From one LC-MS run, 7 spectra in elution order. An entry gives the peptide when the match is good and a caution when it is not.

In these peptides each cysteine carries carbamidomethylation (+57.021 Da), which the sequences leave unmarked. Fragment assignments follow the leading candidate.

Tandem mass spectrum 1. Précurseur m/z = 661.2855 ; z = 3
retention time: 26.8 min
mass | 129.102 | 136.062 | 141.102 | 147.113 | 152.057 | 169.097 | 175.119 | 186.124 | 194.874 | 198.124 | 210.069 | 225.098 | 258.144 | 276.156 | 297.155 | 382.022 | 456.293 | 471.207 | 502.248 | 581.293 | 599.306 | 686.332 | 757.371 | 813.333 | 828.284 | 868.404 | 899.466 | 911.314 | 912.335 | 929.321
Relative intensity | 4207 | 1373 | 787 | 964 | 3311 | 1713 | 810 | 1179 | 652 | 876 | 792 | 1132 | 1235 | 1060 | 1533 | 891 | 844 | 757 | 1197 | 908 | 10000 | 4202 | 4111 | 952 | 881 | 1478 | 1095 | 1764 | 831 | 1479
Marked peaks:
| m/z | ion |
|---|---|
| 129.102 | y1-H2O |
| 141.102 | internal-PA-CO |
| 147.113 | y1 |
| 169.097 | internal-PA |
| 198.124 | b2-H3PO4 |
| 258.144 | y2-H2O |
| 276.156 | y2 |
| 297.155 | internal-PAQ |
| 502.248 | y4 |
| 581.293 | y5-H2O |
| 599.306 | y5 |
| 686.332 | y6 |
| 757.371 | y7 |
| 828.284 | b7 |
| 868.404 | y8-NH3 |
| 911.314 | b8-H2O |
| 929.321 | b8 |
Top hit: KS[+79.9663]SQDSDTPAQASPPEEK (weak, 40%) / KSS[+79.9663]QDSDTPAQASPPEEK (very weak, 30%) / KSSQDS[+79.9663]DTPAQASPPEEK (very weak, 25%)
The fragments leave the site open.
Taxon: Mus musculus

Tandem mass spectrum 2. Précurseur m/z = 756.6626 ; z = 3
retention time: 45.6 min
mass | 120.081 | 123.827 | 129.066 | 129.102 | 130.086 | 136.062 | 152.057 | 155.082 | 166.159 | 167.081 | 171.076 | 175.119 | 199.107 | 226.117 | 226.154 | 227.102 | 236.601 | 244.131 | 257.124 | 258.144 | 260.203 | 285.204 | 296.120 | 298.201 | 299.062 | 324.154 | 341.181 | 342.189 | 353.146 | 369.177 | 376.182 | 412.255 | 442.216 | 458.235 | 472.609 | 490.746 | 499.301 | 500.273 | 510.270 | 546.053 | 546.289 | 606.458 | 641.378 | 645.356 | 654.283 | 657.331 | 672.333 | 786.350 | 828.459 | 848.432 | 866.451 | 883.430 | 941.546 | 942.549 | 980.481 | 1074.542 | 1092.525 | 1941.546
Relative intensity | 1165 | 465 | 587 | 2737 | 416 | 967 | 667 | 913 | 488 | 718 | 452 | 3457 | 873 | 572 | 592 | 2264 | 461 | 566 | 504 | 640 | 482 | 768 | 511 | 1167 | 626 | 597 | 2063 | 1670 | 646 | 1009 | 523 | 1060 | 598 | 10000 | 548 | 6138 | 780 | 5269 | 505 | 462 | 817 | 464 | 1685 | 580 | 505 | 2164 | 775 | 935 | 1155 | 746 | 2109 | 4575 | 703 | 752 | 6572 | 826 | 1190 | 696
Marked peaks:
| m/z | ion |
|---|---|
| 120.081 | imm F |
| 175.119 | y1 |
| 285.204 | b2 |
| 324.154 | internal-PEP |
| 442.216 | y7 2+ |
| 490.746 | y8 2+ |
| 510.270 | y4 |
| 641.378 | b6 |
| 657.331 | y5 |
| 883.430 | y7 |
| 980.481 | y8 |
Top hit: KRPTSASS[+79.9663]S[+79.9663]PEPPEFSTFR (weak, 40%) / KRPTSAS[+79.9663]SS[+79.9663]PEPPEFSTFR (very weak, 35%) / KRPTSAS[+79.9663]S[+79.9663]SPEPPEFSTFR (very weak, 5%)
The fragments leave the site open.

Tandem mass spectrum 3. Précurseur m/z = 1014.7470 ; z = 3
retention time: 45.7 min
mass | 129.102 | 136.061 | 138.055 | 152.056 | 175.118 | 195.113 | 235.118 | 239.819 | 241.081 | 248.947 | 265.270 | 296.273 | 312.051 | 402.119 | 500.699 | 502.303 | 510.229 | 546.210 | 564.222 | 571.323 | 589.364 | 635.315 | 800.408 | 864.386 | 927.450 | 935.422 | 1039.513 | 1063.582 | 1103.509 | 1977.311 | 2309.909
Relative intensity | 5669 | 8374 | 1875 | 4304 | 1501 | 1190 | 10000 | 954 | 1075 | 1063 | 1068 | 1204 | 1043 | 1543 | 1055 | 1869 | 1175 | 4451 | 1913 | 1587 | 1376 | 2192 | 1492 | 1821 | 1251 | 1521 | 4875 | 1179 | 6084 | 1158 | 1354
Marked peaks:
| m/z | ion |
|---|---|
| 175.118 | y1 |
| 402.119 | internal-PHS[+79.9663] |
| 564.222 | b5-H3PO4 |
| 635.315 | y5 |
| 864.386 | y7 |
| 935.422 | y8 |
| 1039.513 | y10-CH4SO |
| 1103.509 | y10 |
Top hit: EMPHS[+79.9663]PSGPESVVKDDS[+79.9663]PAANDLEM[+15.9949]AR (very weak, 35%) / EMPHS[+79.9663]PS[+79.9663]GPESVVKDDSPAANDLEM[+15.9949]AR (very weak, 5%) / EMPHS[+79.9663]PSGPES[+79.9663]VVKDDSPAANDLEM[+15.9949]AR (very weak, 5%)
The fragments leave the site open.

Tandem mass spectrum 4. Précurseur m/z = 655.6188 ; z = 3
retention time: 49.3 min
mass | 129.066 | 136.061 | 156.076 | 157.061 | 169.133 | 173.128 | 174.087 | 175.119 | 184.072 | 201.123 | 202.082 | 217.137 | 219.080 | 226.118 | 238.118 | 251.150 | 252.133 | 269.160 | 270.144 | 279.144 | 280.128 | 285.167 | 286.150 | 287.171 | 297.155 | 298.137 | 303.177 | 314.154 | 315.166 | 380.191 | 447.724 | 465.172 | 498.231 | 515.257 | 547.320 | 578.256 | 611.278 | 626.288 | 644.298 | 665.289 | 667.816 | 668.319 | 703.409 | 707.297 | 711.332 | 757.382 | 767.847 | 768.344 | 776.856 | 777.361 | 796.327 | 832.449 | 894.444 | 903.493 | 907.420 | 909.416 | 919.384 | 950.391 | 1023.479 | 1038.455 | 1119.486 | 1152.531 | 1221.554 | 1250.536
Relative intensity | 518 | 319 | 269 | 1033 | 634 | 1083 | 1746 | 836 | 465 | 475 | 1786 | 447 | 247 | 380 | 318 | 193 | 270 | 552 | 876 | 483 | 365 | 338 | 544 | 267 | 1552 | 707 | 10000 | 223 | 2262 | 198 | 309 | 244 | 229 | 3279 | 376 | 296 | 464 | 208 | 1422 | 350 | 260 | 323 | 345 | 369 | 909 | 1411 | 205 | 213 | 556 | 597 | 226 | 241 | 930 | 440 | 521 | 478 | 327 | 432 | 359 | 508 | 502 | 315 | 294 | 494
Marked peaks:
| m/z | ion |
|---|---|
| 173.128 | internal-SL-CO |
| 174.087 | a2 |
| 175.119 | y1 |
| 184.072 | b2-H2O |
| 201.123 | internal-SL |
| 202.082 | b2 |
| 219.080 | internal-MS |
| 251.150 | internal-HL |
| 285.167 | y2-H2O |
| 286.150 | y2-NH3 |
| 287.171 | a3 |
| 297.155 | b3-H2O |
| 298.137 | b3-NH3 |
| 303.177 | y2 |
| 315.166 | b3 |
| 380.191 | internal-EHL |
| 447.724 | y7 2+ |
| 498.231 | y4-NH3 |
| 515.257 | y4 |
| 611.278 | y10-H3PO4 2+ |
| 626.288 | y5-H2O |
| 644.298 | y5 |
| 667.816 | y11-H3PO4 2+ |
| 668.319 | y11-H3PO4 2+ isotope |
| 711.332 | y12-H3PO4 2+ |
| 757.382 | y6 |
| 776.856 | y13-H3PO4 2+ |
| 777.361 | y13-H3PO4 2+ isotope |
| 894.444 | y7 |
| 1023.479 | y8 |
| 1152.531 | y9 |
| 1221.554 | y10-H3PO4 |
Top hit: NSLMSLS[+79.9663]EEHLEPDQR (very strong, 99%)
Taxon: Mus musculus

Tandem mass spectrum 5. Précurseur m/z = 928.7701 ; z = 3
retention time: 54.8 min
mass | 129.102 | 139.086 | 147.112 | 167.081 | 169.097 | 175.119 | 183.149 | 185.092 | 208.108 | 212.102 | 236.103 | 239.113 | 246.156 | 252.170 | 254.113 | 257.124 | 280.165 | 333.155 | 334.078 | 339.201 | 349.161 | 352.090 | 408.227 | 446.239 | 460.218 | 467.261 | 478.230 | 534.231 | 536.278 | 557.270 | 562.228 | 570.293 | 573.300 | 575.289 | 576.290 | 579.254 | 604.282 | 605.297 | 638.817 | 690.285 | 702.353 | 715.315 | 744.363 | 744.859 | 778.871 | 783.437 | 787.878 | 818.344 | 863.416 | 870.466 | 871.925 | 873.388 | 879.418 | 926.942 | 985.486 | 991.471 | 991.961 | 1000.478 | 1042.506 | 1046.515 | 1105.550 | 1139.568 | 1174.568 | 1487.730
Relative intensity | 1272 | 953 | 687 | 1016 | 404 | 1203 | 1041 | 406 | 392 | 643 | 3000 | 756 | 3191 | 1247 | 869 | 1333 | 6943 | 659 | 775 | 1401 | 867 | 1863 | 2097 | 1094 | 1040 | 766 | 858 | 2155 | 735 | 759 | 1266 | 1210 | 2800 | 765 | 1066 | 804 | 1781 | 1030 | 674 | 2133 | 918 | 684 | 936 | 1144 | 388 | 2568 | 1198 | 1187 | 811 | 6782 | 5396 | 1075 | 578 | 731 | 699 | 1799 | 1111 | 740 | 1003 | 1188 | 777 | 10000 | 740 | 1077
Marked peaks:
| m/z | ion |
|---|---|
| 167.081 | internal-PS-H2O |
| 169.097 | internal-PA |
| 175.119 | y1 |
| 185.092 | internal-PS |
| 212.102 | internal-PN |
| 246.156 | y2 |
| 257.124 | internal-QQ |
| 334.078 | internal-PSS[+79.9663]-H2O |
| 339.201 | internal-PLQ |
| 349.161 | internal-PNH |
| 352.090 | internal-PSS[+79.9663] |
| 467.261 | internal-PLQQ |
| 478.230 | b5-H3PO4 |
| 562.228 | internal-PSS[+79.9663]PL |
| 570.293 | y11 2+ |
| 573.300 | y5 |
| 575.289 | b6-H3PO4 |
| 604.282 | internal-PASPNH |
| 638.817 | y12 2+ |
| 690.285 | internal-PSS[+79.9663]PLQ |
| 744.363 | y14 2+ |
| 744.859 | y14 2+ isotope |
| 778.871 | y15-H2O 2+ |
| 783.437 | y7 |
| 787.878 | y15 2+ |
| 863.416 | y17-NH3 2+ |
| 870.466 | y8 |
| 871.925 | y17 2+ |
| 926.942 | y18-H2O 2+ |
| 985.486 | y9 |
| 991.471 | y19-NH3 2+ |
| 1042.506 | y10 |
| 1139.568 | y11 |
| 1487.730 | y14 |
Top hit: [-17.0265]-QIPSS[+79.9663]PLQQPASPNHPGDSPLPTEAR (moderate, 80%) / [-17.0265]-QIPS[+79.9663]SPLQQPASPNHPGDSPLPTEAR (very weak, 20%)
The fragments leave the site open.
Taxon: Mus musculus

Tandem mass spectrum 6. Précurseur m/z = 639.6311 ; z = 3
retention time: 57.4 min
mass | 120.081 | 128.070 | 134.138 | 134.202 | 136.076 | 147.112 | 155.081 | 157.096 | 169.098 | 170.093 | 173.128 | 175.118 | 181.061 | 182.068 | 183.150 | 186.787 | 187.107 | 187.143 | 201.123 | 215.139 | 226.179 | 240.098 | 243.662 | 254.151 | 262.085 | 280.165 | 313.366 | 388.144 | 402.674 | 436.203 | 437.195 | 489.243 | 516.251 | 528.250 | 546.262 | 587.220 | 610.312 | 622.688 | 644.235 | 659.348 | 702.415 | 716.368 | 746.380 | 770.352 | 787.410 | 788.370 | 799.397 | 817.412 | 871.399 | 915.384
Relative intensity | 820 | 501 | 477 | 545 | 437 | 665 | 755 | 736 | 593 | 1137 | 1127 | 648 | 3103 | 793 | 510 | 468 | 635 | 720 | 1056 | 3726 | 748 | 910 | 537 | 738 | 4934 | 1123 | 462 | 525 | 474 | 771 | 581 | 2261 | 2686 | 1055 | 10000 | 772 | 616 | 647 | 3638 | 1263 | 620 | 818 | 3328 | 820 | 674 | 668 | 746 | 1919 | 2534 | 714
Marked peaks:
| m/z | ion |
|---|---|
| 173.128 | internal-SL-CO |
| 175.118 | y1 |
| 187.143 | internal-TL-CO |
| 201.123 | internal-SL |
| 215.139 | internal-TL |
| 262.085 | b2 |
| 489.243 | y5-H3PO4 |
| 546.262 | y6-H3PO4 |
| 587.220 | y5 |
| 644.235 | y6 |
| 659.348 | y7-H3PO4 |
| 746.380 | y8-H3PO4 |
| 770.352 | b8-H2O |
| 788.370 | b8 |
| 817.412 | y9-H3PO4 |
| 871.399 | b9-H2O |
| 915.384 | y9 |
Top hit: NM[+15.9949]PSLSAATLASLGGTSS[+79.9663]R (weak, 45%) / NM[+15.9949]PSLSAATLASLGGTS[+79.9663]SR (very weak, 35%) / NM[+15.9949]PSLSAATLASLGGT[+79.9663]SSR (very weak, 10%)
The fragments leave the site open.
Taxon: Mus musculus

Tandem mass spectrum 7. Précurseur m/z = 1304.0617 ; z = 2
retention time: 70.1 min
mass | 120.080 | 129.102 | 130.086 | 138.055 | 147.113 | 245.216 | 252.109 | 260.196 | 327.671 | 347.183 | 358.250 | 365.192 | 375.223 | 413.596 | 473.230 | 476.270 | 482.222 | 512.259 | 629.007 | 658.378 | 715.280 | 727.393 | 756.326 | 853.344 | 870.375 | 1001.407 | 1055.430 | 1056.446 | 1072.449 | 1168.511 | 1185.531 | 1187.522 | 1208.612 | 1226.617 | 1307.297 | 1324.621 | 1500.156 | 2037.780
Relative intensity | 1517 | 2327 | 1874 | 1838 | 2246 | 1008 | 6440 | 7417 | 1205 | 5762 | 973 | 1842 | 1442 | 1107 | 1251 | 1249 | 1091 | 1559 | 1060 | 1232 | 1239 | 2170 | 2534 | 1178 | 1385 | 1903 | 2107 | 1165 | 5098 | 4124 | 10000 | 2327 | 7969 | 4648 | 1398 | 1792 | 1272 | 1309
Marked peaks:
| m/z | ion |
|---|---|
| 120.080 | imm F |
| 129.102 | y1-H2O |
| 130.086 | y1-NH3 |
| 147.113 | y1 |
| 252.109 | b2 |
| 260.196 | y2 |
| 347.183 | b3-H2O |
| 365.192 | b3 |
| 375.223 | y3 |
| 476.270 | y4 |
| 512.259 | b4 |
| 658.378 | y6-H3PO4 |
| 756.326 | b6 |
| 853.344 | b7-NH3 |
| 870.375 | b7 |
| 1001.407 | b8 |
| 1055.430 | b9-NH3 |
| 1072.449 | b9 |
| 1168.511 | b10-NH3 |
| 1185.531 | b10 |
Top hit: HNLFEDNMALPSES[+79.9663]VSS[+79.9663]LTDLK (very weak, 30%) / HNLFEDNMALPSESVS[+79.9663]S[+79.9663]LTDLK (very weak, 25%) / HNLFEDNMALPS[+79.9663]ESVSS[+79.9663]LTDLK (very weak, 20%) / HNLFEDNMALPS[+79.9663]ESVS[+79.9663]SLTDLK (very weak, 10%)
The fragments leave the site open.
Taxon: Mus musculus

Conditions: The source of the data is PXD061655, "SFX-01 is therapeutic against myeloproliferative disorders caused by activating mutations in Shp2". Organism: Mus musculus. Experimental condition: material: CD11b+ myeloid bone marrow cells; genotype: Ptpn11 D61G heterozygous; time: 2 h; medium: serum-free medium; extract: TiO2-enriched phosphopeptides. Proteins were digested with trypsin. Instrument of acquisition: Q Exactive.